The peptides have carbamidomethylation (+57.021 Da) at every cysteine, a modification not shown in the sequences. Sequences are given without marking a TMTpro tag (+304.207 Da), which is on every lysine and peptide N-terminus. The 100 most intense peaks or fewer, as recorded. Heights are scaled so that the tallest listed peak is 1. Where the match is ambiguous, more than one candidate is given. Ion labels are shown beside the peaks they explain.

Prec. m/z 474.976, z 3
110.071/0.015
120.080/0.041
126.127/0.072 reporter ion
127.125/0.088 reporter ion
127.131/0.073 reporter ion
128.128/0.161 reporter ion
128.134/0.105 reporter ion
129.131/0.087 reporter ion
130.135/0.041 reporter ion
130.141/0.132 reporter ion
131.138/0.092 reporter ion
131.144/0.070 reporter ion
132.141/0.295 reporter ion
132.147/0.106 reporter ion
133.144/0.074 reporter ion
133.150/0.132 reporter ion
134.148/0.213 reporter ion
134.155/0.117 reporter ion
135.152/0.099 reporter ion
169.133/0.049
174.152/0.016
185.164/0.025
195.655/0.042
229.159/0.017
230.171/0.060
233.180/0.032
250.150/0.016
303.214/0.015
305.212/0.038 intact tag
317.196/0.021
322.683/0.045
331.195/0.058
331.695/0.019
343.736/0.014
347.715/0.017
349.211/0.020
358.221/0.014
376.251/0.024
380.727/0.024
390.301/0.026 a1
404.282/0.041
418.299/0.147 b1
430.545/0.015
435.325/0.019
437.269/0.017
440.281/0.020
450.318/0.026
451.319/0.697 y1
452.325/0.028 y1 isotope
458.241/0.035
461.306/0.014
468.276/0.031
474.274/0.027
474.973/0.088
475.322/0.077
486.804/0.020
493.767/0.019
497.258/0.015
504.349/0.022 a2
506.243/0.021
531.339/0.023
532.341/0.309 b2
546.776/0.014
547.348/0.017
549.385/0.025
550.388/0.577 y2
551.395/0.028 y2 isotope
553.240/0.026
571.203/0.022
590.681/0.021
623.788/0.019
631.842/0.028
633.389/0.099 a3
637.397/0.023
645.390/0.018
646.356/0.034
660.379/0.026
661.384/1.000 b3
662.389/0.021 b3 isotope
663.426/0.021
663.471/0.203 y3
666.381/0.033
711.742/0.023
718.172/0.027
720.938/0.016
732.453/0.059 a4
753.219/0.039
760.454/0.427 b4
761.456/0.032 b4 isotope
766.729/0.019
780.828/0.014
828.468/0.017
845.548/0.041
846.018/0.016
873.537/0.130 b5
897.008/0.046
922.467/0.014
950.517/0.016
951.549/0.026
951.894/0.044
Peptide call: LNEVIVK - low, 50% or LNEVLVK - low, 50%
Mass alone cannot separate the I and L versions.
Measured neutral mass: 1421.906 Da

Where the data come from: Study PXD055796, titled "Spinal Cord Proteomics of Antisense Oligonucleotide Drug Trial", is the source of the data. In terms of species, the sample is from Homo sapiens. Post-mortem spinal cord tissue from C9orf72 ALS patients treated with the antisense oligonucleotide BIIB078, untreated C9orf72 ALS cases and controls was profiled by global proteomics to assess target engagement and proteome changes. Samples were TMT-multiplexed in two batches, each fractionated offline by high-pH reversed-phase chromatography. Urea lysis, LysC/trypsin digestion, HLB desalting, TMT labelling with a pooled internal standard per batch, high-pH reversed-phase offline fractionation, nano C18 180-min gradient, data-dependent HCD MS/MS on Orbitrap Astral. Recorded for this sample: run type: fraction series; material: spinal cord tissue; extract: high-pH reversed-phase peptide fraction; fraction: 06. Protease used: trypsin. How were the spectra acquired? On Orbitrap Astral, using HCD.